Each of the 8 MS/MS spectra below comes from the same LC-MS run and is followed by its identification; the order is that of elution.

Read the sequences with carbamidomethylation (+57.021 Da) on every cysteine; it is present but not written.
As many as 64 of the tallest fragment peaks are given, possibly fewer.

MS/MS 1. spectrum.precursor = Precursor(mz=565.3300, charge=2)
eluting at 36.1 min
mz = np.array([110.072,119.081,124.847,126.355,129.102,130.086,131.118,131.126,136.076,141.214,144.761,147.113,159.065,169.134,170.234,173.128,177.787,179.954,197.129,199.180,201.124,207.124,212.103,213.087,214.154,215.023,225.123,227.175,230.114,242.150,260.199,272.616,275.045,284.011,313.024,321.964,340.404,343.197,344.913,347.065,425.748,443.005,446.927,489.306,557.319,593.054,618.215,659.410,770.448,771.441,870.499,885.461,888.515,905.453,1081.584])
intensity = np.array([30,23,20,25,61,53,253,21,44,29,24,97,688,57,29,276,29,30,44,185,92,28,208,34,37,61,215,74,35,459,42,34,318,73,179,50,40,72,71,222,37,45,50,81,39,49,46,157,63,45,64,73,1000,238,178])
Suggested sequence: LQTQGLGTALK - fairly confident
Modifications: none
Calculated mass: 1128.6503 Da
Matched peaks:
y9	888.515
b2	242.150
b2-NH3	225.123
internal GTA-H2O	212.103
y7	659.410
y1	147.113
y5	489.306
b3	343.197
y9-H2O	870.499
y8-NH3	770.448
y1-H2O	129.102
y1-NH3	130.086
y2	260.199
a2	214.154
internal GTA	230.114

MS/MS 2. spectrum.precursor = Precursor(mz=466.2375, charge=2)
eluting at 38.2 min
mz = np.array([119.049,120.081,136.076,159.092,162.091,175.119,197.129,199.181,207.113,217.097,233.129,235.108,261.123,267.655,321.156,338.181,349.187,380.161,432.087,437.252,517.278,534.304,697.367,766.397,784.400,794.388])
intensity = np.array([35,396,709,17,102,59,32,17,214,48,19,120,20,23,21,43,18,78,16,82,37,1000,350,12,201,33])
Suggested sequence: FSYPVYR - confident
Modifications: none
Calculated mass: 930.4600 Da
Matched peaks:
y4	534.304
imm(Y)	136.076
imm(F)	120.081
y5	697.367
a2	207.113
y6	784.400
b2	235.108
y3	437.252
b3-H2O	380.161
y1	175.119
b2-H2O	217.097
y2	338.181
y4-NH3	517.278
internal PV	197.129
y4++	267.655
y2-NH3	321.156
internal YP	261.123
internal YP-CO	233.129
y5++	349.187

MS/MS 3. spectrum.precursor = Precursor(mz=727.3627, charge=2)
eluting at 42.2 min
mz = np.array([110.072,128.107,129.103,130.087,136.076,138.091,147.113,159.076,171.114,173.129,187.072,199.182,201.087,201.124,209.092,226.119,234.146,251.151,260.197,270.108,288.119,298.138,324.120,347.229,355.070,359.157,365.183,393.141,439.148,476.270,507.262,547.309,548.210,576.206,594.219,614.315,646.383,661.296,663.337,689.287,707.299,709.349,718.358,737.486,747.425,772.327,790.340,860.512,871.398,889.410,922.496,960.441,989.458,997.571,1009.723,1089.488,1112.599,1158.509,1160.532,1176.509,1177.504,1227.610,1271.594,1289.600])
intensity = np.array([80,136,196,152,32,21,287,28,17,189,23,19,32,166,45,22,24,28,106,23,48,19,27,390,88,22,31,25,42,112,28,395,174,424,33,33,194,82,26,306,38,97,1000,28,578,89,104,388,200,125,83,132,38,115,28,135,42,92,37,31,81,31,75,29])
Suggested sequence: EPDDHLTVAESLK - confident
Modifications: none
Calculated mass: 1452.7096 Da
Matched peaks:
prec-H2O++	718.358
y7	747.425
b5-H2O	576.206
y5	547.309
y3	347.229
y8	860.512
b6-H2O	689.287
y1	147.113
y1-H2O	129.103
y6	646.383
internal TV-CO	173.129
internal TV	201.124
y1-NH3	130.087
b10-H2O	1089.488
b9-H2O	960.441
b8-H2O	889.410
y9	997.571
y4	476.270
y2	260.197
b7-H2O	790.340
imm(H)	110.072
internal AES	288.119
b2-H2O	209.092
y10	1112.599
b4-H2O	439.148
b6	707.299
y11++	614.315
b5	594.219
internal AE	201.087
y11	1227.610
b11-H2O	1176.509
b12-H2O	1289.600
internal HL	251.151
b3-H2O	324.120
internal AES-H2O	270.108
internal VA	171.114

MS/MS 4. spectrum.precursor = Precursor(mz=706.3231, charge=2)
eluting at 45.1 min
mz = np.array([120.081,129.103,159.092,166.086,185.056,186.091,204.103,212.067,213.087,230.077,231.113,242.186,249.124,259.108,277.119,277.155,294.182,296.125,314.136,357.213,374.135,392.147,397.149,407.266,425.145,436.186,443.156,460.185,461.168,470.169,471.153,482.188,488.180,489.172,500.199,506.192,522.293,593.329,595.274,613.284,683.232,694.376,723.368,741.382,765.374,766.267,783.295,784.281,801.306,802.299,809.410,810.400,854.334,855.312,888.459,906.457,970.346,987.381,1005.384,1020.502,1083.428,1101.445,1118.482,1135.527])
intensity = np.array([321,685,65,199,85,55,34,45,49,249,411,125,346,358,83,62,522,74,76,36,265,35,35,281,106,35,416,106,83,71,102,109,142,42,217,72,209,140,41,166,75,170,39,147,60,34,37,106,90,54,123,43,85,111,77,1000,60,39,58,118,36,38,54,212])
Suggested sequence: EFDNPDTADLKF - confident
Modifications: none
Calculated mass: 1410.6303 Da
Matched peaks:
y8	906.457
y2	294.182
b2-H2O	259.108
a2	249.124
imm(F)	120.081
y3	407.266
b3-H2O	374.135
internal DN	230.077
internal PDTAD	500.199
y10	1135.527
y4	522.293
y1	166.086
y6	694.376
internal PDTADL	613.284
b4-H2O	488.180
y5	593.329
internal LK	242.186
y7	809.410
y9	1020.502
b7-H2O	801.306
b2	277.119
internal PDT	314.136
internal PDT-H2O	296.125
b4	506.192
y2-NH3	277.155
b9	1005.384
internal PD	213.087
b10-NH3	1101.445
internal DLK	357.213
b3	392.147

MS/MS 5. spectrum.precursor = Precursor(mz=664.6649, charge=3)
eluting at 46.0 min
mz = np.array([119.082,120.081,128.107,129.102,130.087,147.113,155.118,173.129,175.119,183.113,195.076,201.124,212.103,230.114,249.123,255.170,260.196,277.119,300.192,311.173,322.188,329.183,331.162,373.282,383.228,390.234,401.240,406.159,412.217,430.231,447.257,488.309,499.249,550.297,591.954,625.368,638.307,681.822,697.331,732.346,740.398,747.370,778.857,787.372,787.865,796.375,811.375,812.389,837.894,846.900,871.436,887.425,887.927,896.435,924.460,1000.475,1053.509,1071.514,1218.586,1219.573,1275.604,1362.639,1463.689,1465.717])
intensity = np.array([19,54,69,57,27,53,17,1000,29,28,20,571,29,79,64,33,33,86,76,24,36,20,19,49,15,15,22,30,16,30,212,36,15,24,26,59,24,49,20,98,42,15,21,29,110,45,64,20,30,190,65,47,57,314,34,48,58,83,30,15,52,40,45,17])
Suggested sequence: TVVTQTSGFAEMDHDLLK - confident
Modifications: none
Calculated mass: 1990.9670 Da
Matched peaks:
a2	173.129
b2	201.124
y16++	896.435
y15++	846.900
y14-NH3++	787.865
y13++	732.346
y9	1071.514
internal TQ	230.114
b3	300.192
y7	871.436
y5	625.368
y9-H2O	1053.509
y16-NH3++	887.927
y1-H2O	129.102
imm(F)	120.081
y1	147.113
y11	1275.604
y12++	681.822
y3	373.282
y8	1000.475
y16-H2O++	887.425
y13	1463.689
y14++	796.375
y6	740.398
y12	1362.639
y4	488.309
y2	260.196
internal VTQT	430.231
y15-H2O++	837.894
y10	1218.586
internal TQ-H2O	212.103
y14-H2O++	787.372
b2-H2O	183.113
y1-NH3	130.087
internal VTQ-H2O	311.173
y11++	638.307
b4	401.240
internal VTQ	329.183
internal TQT	331.162
b4-H2O	383.228

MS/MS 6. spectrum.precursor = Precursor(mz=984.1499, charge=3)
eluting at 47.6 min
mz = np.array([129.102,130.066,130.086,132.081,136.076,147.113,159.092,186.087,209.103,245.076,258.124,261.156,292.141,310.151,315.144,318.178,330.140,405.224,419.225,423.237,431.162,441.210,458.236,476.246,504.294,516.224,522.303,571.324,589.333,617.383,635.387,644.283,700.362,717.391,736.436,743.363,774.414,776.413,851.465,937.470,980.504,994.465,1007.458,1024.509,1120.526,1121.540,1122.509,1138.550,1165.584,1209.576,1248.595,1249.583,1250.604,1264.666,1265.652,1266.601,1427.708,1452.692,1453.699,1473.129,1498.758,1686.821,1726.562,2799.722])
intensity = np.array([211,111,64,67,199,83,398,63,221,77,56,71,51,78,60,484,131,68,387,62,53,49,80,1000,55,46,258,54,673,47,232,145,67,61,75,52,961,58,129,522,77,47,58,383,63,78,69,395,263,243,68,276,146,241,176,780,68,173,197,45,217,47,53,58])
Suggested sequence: AHTLVLTDEGQVYAWGANSYGQLGTGNK - confident
Modifications: none
Calculated mass: 2949.4257 Da
Matched peaks:
y5	476.246
y8	774.414
y13	1266.601
y6	589.333
y9	937.470
y3	318.178
imm(W)	159.092
y11	1138.550
y4	419.225
y10	1024.509
y13-NH3	1249.583
b11	1165.584
b5	522.303
y12	1209.576
b12	1264.666
b6	635.387
b2	209.103
b14	1498.758
y1-H2O	129.102
imm(Y)	136.076
y14 isotope	1453.699
y14	1452.692
internal GANS	330.140
b8	851.465
y1	147.113
y5-H2O	458.236
b3	310.151
b9	980.504
internal DE	245.076
b7	736.436
y2	261.156
b4-H2O	405.224
y13-H2O	1248.595
b13	1427.708
y7-NH3	700.362
y1-NH3	130.086
internal GQ	186.087
y11-H2O	1120.526
b4	423.237
y7	717.391
internal AWG	315.144
internal AW	258.124
b5-H2O	504.294
y6-H2O	571.324
b3-H2O	292.141
b6-H2O	617.383

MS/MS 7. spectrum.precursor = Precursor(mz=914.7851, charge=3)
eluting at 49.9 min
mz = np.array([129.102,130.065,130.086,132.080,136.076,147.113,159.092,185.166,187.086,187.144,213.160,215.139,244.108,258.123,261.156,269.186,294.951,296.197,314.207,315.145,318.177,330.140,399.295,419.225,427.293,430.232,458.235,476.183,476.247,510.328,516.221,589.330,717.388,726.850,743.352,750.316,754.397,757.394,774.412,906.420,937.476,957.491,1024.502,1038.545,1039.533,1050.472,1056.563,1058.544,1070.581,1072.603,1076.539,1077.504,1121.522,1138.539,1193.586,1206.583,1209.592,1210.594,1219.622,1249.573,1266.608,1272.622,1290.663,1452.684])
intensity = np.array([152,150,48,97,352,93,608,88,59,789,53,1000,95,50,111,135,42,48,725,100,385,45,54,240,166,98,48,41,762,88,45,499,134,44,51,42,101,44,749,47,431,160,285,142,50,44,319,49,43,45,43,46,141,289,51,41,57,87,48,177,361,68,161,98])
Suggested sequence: TLVLTDEGQVYAWGANSYGQLGTGNK - confident
Modifications: none
Calculated mass: 2741.3297 Da
Matched peaks:
b2	215.139
a2	187.144
y5	476.247
y8	774.412
b3	314.207
imm(W)	159.092
y6	589.330
y9	937.476
y3	318.177
y13	1266.608
imm(Y)	136.076
b10	1056.563
y11	1138.539
y10	1024.502
y4	419.225
y13-NH3	1249.573
b4	427.293
b12	1290.663
b9	957.491
y1-H2O	129.102
b10-H2O	1038.545
y11-NH3	1121.522
y7	717.388
y2	261.156
b7-H2O	754.397
internal AWG	315.145
y14	1452.684
internal WG	244.108
y1	147.113
internal LV-CO	185.166
b5-H2O	510.328
y12	1209.592
a4	399.295
internal LV	213.160
b10-NH3	1039.533
internal AW	258.123
y5-H2O	458.235
b3-H2O	296.197
b11	1219.622
y1-NH3	130.086
internal GANS	330.140
y14++	726.850

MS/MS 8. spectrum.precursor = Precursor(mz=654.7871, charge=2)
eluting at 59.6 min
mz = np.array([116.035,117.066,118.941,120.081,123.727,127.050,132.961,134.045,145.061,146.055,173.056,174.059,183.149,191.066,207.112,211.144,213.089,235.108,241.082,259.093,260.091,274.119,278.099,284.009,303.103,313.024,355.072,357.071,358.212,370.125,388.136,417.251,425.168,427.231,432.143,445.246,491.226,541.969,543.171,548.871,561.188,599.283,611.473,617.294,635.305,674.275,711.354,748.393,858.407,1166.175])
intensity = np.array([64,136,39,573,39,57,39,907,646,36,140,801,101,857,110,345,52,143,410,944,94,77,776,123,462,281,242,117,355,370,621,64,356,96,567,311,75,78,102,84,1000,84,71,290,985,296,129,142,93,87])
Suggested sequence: [+42.0106]-MEEELPLFSGD - confident
Modifications: acetylation on the N-terminus
Calculated mass: 1307.5591 Da
Matched peaks:
b4	561.188
y6	635.305
internal EE	259.093
y1	134.045
y2	191.066
b1	174.059
y3	278.099
internal SG	145.061
internal EEE	388.136
imm(F)	120.081
b3	432.143
b2	303.103
internal EE-H2O	241.082
internal EEE-H2O	370.125
y4	425.168
internal PLF	358.212
internal LP	211.144
internal PLFS	445.246
b5	674.275
y6-H2O	617.294
internal FS	235.108
y7	748.393
y2-H2O	173.056
internal SG-CO	117.066
internal FS-CO	207.112
internal LP-CO	183.149
y3-H2O	260.091
y1-H2O	116.035
internal SG-H2O	127.050

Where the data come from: The sample derives from Homo sapiens. Precursors were fragmented using HCD.